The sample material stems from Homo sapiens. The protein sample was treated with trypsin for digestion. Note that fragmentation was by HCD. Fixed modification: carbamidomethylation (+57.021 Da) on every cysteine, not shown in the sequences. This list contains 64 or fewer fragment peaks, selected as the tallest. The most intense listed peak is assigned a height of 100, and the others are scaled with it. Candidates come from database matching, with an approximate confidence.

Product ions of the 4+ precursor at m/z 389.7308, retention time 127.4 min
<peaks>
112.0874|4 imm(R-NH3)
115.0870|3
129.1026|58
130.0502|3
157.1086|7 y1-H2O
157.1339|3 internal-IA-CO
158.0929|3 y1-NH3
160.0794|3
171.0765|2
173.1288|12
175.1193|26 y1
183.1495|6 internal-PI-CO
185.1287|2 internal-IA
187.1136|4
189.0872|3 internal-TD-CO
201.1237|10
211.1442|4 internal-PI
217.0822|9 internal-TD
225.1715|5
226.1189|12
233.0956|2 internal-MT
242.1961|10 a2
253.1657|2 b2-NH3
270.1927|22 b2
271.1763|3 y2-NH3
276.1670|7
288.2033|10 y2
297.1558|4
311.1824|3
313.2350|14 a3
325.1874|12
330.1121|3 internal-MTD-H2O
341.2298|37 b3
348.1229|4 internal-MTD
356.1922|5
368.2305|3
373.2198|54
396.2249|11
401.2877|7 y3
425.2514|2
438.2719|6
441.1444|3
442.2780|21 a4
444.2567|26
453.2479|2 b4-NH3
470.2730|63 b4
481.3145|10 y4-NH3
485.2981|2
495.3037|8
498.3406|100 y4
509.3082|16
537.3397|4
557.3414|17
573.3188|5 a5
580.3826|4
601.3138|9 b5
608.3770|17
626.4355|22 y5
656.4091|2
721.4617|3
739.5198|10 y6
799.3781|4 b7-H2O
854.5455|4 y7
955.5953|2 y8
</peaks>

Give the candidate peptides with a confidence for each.
* RIAEMTDIKPILR (0.99)

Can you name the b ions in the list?
b2, b3, b4 and b5.